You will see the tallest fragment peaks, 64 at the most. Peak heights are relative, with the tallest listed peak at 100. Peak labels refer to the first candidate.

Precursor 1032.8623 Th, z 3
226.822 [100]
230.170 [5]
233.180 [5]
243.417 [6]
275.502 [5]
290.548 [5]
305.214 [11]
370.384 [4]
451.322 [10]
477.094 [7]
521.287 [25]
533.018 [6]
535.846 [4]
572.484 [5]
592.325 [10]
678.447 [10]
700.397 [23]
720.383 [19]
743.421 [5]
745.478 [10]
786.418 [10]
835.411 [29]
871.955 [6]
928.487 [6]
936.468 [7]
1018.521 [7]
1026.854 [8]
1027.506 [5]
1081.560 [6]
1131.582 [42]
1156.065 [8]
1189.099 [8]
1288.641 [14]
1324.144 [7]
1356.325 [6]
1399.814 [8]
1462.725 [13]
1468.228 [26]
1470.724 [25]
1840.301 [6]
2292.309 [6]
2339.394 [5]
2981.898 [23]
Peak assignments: 305.214 (tag ion), 451.322 (y(1)+), 521.287 (b(2)+), 592.325 (b(3)+), 678.447 (y(4)+), 700.397 (y(10)++), 720.383 (b(4)+), 786.418 (y(12)++), 835.411 (b(5)+), 871.955 (y(14)++), 928.487 (y(15)++), 936.468 (b(6)+), 1026.854 (precursor-H2O+++), 1027.506 (b(17)++), 1131.582 (y(19)++), 1189.099 (y(20)++), 1288.641 (y(22)++)
Possible sequences:
1. (tmtpro)-TDAQN(deam)TAAYIGNGDRAETYTGGLK(tmtpro) | 99%
Elemental formula: C120[13C]14H212N32[15N]4O47
Precursor error: -0.2 ppm
Bond coverage: 12 of 23
Precursor neutral mass: 3095.565 Da
Stretches of unproven order: T1-D2, A7-Y9, G11-N12, G13-D14, R15-E17, T18-T20, G21-L23

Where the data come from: The peptides come from proteins digested with trypsin. Acquisition was done on Orbitrap Fusion Lumos.